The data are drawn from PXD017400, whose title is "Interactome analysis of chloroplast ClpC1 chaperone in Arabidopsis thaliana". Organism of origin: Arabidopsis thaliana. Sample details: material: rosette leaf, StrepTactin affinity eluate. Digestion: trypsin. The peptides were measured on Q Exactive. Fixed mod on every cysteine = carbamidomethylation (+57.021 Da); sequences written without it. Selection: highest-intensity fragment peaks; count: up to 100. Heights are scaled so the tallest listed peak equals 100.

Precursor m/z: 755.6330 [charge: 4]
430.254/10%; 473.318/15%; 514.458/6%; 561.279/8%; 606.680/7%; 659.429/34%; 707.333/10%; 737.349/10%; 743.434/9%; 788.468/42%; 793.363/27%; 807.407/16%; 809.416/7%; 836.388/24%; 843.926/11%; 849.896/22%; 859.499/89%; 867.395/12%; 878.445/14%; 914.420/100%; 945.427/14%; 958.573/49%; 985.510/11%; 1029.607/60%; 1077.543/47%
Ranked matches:
  GVHVAEDVAKDYEDGLEYAVAESVIGKR | high
PTMs: none | Calculated monoisotopic mass: 3018.4934 Da | Bond coverage: 13 of 27 | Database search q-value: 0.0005 | Stretches of unproven order: G1-V8, K10-D11, Y12-E13, D14-G15, S23-V24, I25-R28
Fragment annotation: 914.420 = b17++, 859.499 = y8+, 1029.607 = y10+, 958.573 = y9+, 788.468 = y7+, 659.429 = y6+, 793.363 = b15++, 849.896 = b16++, 807.407 = b8+, 473.318 = y4+, 878.445 = b9+, 430.254 = y8++, 707.333 = b13++, 561.279 = b11++